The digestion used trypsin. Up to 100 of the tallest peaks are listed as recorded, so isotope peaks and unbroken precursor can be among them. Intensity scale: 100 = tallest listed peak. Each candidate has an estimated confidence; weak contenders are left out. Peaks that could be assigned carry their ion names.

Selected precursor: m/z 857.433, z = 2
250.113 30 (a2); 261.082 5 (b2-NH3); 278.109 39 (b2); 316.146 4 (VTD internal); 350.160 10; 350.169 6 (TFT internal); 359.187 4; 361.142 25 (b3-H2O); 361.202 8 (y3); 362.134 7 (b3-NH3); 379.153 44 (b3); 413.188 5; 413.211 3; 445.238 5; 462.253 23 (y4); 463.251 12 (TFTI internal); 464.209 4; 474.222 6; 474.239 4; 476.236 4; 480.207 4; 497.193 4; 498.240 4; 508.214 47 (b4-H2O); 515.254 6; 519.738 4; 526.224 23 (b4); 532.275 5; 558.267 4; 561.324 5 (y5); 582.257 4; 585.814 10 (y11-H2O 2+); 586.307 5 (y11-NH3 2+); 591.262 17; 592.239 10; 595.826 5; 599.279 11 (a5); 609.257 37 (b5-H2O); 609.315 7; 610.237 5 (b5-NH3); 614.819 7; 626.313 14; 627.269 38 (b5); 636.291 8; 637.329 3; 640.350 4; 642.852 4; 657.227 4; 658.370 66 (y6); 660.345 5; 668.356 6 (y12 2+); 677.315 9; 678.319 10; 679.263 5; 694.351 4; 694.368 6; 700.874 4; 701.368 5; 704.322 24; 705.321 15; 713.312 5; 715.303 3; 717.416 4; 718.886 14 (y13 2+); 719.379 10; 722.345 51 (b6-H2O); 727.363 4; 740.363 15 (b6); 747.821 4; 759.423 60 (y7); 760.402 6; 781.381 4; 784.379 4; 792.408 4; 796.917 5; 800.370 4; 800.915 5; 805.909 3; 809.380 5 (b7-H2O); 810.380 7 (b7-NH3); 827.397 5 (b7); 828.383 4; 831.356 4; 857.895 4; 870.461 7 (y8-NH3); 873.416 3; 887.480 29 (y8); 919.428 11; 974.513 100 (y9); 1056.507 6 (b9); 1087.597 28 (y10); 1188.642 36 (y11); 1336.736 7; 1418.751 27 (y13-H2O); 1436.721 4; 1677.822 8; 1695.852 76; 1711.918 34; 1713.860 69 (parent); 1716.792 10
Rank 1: NYTFTISQTPVTDVK, 0.99
PTMs: none
Calculated monoisotopic mass: 1712.8621 Da
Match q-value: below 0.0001
Residues the ladder does not order: N1-Y2, D13-K15